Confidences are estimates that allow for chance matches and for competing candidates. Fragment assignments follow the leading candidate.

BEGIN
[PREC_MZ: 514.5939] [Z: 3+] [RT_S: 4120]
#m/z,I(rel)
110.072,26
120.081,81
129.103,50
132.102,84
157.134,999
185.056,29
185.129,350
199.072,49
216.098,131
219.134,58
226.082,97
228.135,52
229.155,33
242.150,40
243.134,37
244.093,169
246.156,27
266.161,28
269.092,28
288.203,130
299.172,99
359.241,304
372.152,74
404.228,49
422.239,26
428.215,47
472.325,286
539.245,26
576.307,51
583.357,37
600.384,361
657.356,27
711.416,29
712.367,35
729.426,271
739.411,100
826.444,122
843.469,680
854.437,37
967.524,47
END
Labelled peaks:
y1 +L	132.102
y2 +S	219.134
y10(2+)	576.307
b2 +NE	244.093
b2-H2O	226.082
a2	216.098
imm H	110.072
imm F	120.081
Shortlist:
  NEFDENVHKPISL: high, 90%
Molecular formula: C68H104N18O23
Monoisotopic mass: 1540.7522 Da
Mass error: +5.0 ppm
Intensity explained: 13%
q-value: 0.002

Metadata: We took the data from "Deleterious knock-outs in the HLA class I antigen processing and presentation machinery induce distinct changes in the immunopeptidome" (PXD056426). The sample is from Homo sapiens. Experimental condition: strain: HAP1; material: cultured cells; extract: HLA class I immunopeptides (W6/32 immunoprecipitation). Peptides analyzed as is, no protease digest. Instrument: Q Exactive HF, HCD.